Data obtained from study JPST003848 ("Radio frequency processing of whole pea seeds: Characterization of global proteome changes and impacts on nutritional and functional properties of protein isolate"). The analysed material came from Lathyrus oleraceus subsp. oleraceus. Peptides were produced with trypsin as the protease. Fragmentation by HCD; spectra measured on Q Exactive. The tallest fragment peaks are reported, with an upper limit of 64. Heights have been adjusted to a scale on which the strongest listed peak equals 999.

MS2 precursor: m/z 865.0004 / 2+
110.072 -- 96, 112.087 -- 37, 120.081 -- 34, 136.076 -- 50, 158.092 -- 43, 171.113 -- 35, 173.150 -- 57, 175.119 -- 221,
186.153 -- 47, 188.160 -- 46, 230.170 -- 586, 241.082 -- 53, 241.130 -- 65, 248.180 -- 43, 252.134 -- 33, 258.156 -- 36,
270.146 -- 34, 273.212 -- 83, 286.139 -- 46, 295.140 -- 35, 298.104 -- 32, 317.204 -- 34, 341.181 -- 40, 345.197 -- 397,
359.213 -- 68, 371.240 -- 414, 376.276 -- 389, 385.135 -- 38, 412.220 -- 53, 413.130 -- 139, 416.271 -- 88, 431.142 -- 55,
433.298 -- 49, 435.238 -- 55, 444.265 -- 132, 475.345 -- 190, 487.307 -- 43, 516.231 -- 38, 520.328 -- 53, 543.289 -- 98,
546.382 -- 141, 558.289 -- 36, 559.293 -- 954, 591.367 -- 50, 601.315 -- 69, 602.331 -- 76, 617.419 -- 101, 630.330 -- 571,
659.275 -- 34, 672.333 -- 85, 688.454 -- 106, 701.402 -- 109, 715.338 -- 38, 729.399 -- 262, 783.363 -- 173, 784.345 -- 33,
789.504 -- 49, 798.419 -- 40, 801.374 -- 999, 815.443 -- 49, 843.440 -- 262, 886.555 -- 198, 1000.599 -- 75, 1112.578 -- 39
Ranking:
1. (tmt)-DVDAVNPTAAAVK(tmt), probability 99%
Mods: a TMT 6/10/11-plex tag on the N-terminus and a TMT 6/10/11-plex tag on K13 | Mass error: +2.3 ppm | Intensity explained: 58% | Organism: Pisum sativum | Order taken from the database: none
Annotated peaks:
- 171.113: AV internal
- 230.170: tag ion
- 252.134: PTA-H2O internal
- 270.146: PTA internal
- 286.139: VDA internal
- 317.204: a1+
- 341.181: PTAA internal
- 345.197: b1+
- 376.276: y1+
- 412.220: VNPT internal
- 416.271: a2+
- 444.265: b2+
- 475.345: y2+
- 546.382: y3+
- 559.293: b3+
- 602.331: a4+
- 617.419: y4+
- 630.330: b4+
- 688.454: y5+
- 701.402: a5+
- 729.399: b5+
- 789.504: y6+
- 815.443: a6+
- 843.440: b6+
- 886.555: y7+
- 1000.599: y8+
- 1112.578: b9+